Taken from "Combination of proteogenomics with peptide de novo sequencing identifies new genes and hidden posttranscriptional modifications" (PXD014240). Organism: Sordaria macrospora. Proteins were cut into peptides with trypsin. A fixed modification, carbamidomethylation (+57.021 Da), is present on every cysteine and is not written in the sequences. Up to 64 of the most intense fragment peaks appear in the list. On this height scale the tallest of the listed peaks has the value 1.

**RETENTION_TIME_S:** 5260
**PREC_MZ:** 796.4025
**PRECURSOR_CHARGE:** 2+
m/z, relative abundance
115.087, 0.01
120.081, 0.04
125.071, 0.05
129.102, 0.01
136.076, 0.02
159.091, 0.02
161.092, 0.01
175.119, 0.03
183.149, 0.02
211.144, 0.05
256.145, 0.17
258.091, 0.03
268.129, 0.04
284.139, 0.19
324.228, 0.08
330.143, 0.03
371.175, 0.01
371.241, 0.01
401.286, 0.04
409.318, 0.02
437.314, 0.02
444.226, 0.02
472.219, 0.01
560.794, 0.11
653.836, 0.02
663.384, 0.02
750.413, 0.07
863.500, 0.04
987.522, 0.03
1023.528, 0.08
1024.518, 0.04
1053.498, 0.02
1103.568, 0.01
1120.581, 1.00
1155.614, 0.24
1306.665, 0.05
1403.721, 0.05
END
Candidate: STPWPCLSFDIIR
Match confidence: very high, 99%
Calculated monoisotopic mass: 1590.7864 Da
Precursor mass error: +2.5 ppm
Matched intensity: 76%
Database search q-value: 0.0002
From protein: Glutamate-rich WD repeat-containing protein 1 (SMACR_07858, A0A8S8ZCW4)
Observed mass: 1590.790 Da
Order taken from the database: S1-T2, F9-D10
What each peak is: 120.081 [imm F] | 159.091 [imm W] | 161.092 [a2] | 175.119 [y1] | 256.145 [internal-PW-28] | 258.091 [internal-PC] | 268.129 [b3-18] | 284.139 [internal-PW] | 371.175 [internal-PCL] | 401.286 [y3] | 444.226 [a4] | 472.219 [b4] | 560.794 [y9^2] | 653.836 [y10^2] | 663.384 [y5] | 750.413 [y6] | 863.500 [y7] | 1023.528 [y8] | 1120.581 [y9] | 1306.665 [y10] | 1403.721 [y11]